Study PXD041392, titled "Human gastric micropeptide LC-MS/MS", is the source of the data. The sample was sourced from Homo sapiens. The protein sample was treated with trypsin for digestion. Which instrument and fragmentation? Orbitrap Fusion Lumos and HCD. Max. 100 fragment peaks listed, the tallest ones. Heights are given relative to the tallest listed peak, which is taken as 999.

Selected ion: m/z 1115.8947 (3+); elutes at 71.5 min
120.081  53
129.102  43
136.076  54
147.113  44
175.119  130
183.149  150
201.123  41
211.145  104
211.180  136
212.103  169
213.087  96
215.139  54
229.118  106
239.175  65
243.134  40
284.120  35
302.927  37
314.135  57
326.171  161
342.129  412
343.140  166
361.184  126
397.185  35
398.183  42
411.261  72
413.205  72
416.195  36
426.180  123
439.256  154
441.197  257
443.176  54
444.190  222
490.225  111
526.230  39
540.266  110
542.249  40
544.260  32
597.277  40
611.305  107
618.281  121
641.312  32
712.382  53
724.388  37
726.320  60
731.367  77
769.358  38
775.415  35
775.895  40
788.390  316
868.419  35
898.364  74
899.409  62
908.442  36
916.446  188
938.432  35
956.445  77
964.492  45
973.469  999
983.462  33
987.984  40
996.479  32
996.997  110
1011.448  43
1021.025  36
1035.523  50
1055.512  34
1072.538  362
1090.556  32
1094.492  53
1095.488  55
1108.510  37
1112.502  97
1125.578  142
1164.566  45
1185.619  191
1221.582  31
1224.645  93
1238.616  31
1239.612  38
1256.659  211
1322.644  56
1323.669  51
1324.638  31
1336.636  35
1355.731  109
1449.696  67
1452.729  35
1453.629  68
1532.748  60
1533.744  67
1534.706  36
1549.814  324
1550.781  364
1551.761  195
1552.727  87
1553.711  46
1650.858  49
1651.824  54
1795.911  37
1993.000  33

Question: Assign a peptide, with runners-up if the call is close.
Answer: VEPIPWNQAEGDLTPDEVVALVGQGLQEGER (very high, 99%)

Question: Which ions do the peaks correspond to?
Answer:
175.119	y1
361.184	y3
490.225	y4
618.281	y5
731.367	y6
788.390	y7
916.446	y8
973.469	y9
1072.538	y10
1185.619	y11
1256.659	y12
1355.731	y13
1795.911	y17
229.118	b2
326.171	b3
439.256	b4
964.492	b8
1035.523	b9
1164.566	b10
1221.582	b11
1449.696	b13
956.445	y9-NH3
1055.512	y10-NH3
1532.748	b14-H2O
201.123	a2
411.261	a4
183.149	internal PI-CO
211.145	internal PI
213.087	internal PD
215.139	internal LT
314.135	internal TPD
342.129	internal PDE
398.183	internal PWN
441.197	internal PDEV
443.176	internal TPDE
540.266	internal PDEVV
597.277	internal PWNQA
611.305	internal PDEVVA
726.320	internal PWNQAE
1533.744	b14-H2O+i